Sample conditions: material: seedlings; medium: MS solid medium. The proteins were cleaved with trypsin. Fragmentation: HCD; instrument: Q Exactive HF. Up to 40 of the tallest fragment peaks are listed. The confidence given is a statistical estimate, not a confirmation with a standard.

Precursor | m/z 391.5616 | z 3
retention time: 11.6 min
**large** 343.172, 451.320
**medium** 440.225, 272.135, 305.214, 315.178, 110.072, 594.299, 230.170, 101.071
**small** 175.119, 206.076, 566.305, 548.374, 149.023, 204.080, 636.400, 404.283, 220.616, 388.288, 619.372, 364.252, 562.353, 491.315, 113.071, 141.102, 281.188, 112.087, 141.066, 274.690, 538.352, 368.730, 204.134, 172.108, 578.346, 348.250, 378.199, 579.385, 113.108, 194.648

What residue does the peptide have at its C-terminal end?
K (lysine).

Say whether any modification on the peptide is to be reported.
Yes, the peptide has a TMTpro tag on K8.

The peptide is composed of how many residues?
The peptide has 8 residues.

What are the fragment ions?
{"imm Q": 101.071, "imm R-NH3": 112.087, "b4++": 220.616, "b2": 272.135, "tag ion": 305.214, "a3": 315.178, "b3": 343.172, "b4": 440.225, "y1": 451.320, "y2-NH3": 562.353, "a6": 566.305, "b6": 594.299, "y3-NH3": 619.372, "y3": 636.400}

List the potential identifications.
RDAPPGQK[TMTpro]
Est. probability: 99%